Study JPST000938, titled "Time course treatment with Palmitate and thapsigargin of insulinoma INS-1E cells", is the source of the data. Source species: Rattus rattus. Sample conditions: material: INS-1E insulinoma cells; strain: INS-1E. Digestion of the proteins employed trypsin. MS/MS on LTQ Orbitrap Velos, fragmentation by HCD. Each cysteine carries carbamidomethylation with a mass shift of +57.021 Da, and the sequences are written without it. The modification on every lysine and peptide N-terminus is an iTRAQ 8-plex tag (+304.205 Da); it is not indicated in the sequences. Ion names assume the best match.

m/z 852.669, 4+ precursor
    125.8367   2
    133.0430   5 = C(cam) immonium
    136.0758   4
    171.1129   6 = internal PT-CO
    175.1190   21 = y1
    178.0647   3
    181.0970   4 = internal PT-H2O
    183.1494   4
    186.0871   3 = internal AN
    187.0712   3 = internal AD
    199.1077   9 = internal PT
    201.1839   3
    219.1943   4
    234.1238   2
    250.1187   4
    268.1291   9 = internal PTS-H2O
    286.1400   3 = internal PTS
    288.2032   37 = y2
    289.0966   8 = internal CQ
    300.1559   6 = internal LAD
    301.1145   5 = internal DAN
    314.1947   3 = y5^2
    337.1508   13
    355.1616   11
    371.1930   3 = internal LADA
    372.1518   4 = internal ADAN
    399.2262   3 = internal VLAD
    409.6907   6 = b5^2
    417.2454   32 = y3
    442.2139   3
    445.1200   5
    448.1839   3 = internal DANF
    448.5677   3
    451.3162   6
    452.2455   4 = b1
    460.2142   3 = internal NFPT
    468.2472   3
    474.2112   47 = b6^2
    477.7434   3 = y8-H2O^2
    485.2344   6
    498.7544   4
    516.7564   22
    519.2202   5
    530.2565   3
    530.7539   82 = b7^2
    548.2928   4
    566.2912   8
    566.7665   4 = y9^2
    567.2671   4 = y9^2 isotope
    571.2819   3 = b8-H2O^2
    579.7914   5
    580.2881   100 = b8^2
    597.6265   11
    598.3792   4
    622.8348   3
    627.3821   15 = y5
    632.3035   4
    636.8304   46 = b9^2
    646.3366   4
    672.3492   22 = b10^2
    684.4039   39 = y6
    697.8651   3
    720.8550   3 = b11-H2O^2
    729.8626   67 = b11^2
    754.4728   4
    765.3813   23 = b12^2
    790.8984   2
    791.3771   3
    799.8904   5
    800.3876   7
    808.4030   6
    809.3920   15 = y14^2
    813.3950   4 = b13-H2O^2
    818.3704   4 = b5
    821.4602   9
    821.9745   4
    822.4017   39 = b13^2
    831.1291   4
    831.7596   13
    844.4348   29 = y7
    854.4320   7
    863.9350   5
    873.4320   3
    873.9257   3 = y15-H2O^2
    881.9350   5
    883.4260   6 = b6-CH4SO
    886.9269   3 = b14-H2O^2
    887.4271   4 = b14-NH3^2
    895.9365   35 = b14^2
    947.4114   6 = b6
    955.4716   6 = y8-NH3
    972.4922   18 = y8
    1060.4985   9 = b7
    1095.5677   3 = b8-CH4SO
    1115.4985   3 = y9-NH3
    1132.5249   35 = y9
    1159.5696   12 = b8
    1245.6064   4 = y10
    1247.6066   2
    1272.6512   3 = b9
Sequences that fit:
1. M[+15.9949]GHGDEIVLADANFPTSSICQCGPIEIR	probable
Mods: oxidation on M1
Chemical formula: C137[13C]7H231N40[15N]O48S3
Cleavages seen: 20 of 27
Order taken from the database: G2-D5, P15-S18, P24-I25